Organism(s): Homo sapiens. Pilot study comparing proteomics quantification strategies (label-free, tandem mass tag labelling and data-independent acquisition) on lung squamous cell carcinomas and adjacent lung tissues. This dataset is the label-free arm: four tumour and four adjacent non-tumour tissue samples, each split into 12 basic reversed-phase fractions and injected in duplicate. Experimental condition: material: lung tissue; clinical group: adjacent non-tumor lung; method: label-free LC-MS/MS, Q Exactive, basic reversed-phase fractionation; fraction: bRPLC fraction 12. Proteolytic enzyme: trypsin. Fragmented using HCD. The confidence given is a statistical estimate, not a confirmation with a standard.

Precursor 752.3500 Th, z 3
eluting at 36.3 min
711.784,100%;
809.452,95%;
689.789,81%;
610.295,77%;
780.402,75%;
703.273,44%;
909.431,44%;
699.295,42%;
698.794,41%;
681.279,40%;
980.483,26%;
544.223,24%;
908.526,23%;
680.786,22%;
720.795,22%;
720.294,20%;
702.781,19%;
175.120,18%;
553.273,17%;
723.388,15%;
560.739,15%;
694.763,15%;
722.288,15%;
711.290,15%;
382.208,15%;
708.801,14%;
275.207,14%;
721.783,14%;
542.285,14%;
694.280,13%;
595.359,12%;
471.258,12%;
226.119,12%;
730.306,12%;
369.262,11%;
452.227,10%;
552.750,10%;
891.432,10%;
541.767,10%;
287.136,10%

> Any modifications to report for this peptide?
Yes. Modification list: carbamylation on the N-terminus, carbamidomethylation on C6 and carbamidomethylation on C11.

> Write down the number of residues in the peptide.
20 residues.

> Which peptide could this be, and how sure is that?
(carb)-DKLAAC(cam)LEGNC(cam)AEGLGTNYR
Chance of being right: 0.90

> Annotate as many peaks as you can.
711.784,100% [unassigned];
809.452,95% [unassigned];
689.789,81% [unassigned];
610.295,77% [y5];
780.402,75% [y7];
703.273,44% [unassigned];
909.431,44% [unassigned];
699.295,42% [unassigned];
698.794,41% [unassigned];
681.279,40% [unassigned];
980.483,26% [y9];
544.223,24% [unassigned];
908.526,23% [unassigned];
680.786,22% [unassigned];
720.795,22% [unassigned];
720.294,20% [unassigned];
702.781,19% [unassigned];
175.120,18% [y1];
553.273,17% [y4];
723.388,15% [y6];
560.739,15% [unassigned];
694.763,15% [unassigned];
722.288,15% [unassigned];
711.290,15% [unassigned];
382.208,15% [b3-H2O];
708.801,14% [unassigned];
275.207,14% [unassigned];
721.783,14% [unassigned];
542.285,14% [unassigned];
694.280,13% [unassigned];
595.359,12% [unassigned];
471.258,12% [b4];
226.119,12% [unassigned];
730.306,12% [unassigned];
369.262,11% [unassigned];
452.227,10% [y3];
552.750,10% [unassigned];
891.432,10% [y8-H2O];
541.767,10% [unassigned];
287.136,10% [b2]

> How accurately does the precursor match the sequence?
Using the theoretical m/z of 752.3442, one obtains an error of +7.8 ppm.